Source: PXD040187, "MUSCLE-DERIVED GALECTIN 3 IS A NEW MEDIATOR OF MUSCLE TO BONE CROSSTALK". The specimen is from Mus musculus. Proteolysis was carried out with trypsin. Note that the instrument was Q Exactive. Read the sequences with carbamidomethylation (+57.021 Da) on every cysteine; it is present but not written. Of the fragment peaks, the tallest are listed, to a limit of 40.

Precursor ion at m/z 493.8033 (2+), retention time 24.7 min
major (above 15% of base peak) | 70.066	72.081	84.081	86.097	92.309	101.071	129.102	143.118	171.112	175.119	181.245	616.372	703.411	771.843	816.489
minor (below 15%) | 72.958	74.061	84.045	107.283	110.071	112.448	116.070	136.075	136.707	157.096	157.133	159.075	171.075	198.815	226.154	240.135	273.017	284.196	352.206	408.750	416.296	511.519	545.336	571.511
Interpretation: AVLSAEKLR (almost certain)
PTMs: none | Molecular formula: C43H79N13O13 | Share of listed intensity explained: 62% | Protein match: Serpin H1 (Serpinh1, P19324) | Location: 94-102 | Taxon: Mus musculus | Stretches of unproven order: A1-V2, K7-L8
Ions assigned:
* 72.081 = imm(V)
* 84.045 = imm(E-H2O)
* 84.081 = imm(K-NH3)
* 86.097 = imm(L/I)
* 143.118 = a2+
* 159.075 = internal SA
* 171.112 = b2+
* 175.119 = y1+
* 284.196 = b3+
* 352.206 = y6++
* 408.750 = y7++
* 416.296 = y3+
* 545.336 = y4+
* 616.372 = y5+
* 703.411 = y6+
* 816.489 = y7+